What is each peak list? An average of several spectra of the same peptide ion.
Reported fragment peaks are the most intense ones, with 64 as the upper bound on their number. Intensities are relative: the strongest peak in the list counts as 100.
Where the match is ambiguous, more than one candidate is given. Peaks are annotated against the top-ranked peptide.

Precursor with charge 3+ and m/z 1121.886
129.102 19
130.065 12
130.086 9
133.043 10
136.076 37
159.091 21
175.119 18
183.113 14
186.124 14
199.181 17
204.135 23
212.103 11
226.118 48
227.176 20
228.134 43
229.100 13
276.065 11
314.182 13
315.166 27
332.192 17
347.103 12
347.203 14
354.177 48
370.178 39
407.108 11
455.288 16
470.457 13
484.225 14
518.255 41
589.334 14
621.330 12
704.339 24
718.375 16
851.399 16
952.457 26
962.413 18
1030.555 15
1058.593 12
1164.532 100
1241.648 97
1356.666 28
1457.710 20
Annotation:
y11 1241.65
y12 1356.67
b2 227.18
y13 1457.71
y1 175.12
a2 199.18
b4 455.29
y6 718.38
y9 1030.56
y3 347.20
y5 589.33
b9 1058.59
y11^2 621.33
int. C[+57.0215]DA 347.10
Imm-C(cam) 133.04
Plausible peptides:
- LLLDLFNTQIEM[+15.9949]C[+57.0215]DALTDPNAQLEELATR	90%
Modifications: oxidation on M12 and carbamidomethylation on C13
Share of listed intensity explained: 32%
Cleavages seen: 11 of 28
From protein: D-cysteine desulfhydrase (dcyD, P76316)
Protein positions: 117-145
Organism: Escherichia coli
Residues the ladder does not order: L3-D4, L5-Q9, I10-L16, P19-N20, A21-L23, E25-L26, A27-T28

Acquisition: Species: Escherichia coli. The technique used to fragment the peptides was HCD.